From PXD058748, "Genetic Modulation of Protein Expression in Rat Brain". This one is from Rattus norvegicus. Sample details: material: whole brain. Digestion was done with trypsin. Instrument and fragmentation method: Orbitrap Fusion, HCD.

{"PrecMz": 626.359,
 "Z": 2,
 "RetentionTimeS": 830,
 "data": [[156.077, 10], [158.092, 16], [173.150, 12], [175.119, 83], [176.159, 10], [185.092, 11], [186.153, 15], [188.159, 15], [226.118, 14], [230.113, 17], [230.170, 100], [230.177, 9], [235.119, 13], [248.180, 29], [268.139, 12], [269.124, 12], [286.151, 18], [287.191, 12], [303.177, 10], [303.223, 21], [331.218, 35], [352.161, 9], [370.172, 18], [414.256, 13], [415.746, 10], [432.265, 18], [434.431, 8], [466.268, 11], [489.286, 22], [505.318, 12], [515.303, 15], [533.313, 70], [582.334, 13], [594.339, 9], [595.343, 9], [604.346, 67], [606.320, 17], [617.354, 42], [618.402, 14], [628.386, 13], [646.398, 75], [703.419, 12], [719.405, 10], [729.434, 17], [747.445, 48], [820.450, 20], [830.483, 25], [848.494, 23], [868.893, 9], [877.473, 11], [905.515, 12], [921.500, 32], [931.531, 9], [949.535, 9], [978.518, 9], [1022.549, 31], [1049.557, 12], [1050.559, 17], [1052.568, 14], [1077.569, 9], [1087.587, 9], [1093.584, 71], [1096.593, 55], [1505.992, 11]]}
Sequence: [+229.1629]-TTTLTTTQR
Estimated confidence: confident, 99%
Modified residues: a TMT 6/10/11-plex tag on the N-terminus | Formula: C49[13C]4H95N14[15N]O19 | Monoisotopic mass: 1250.7033 Da | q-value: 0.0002 | Protein's organism: Rattus norvegicus | Observed mass: 1250.703 Da | Order not fixed by the main ion series: none
Peaks accounted for:
y1-NH3 158.092
y1 175.119
internal TQ 230.113
cleaved tag 230.170
y2-NH3 286.151
y2 303.177
a1 303.223
b1 331.218
b2-H2O 414.256
b2 432.265
a3 505.318
b3-H2O 515.303
b3 533.313
y5 606.320
precursor-H2O++ 617.354
a4 618.402
b4-H2O 628.386
b4 646.398
y6 719.405
b5-H2O 729.434
b5 747.445
y7 820.450
b6-H2O 830.483
b6 848.494
y8 921.500
b7-H2O 931.531
b7 949.535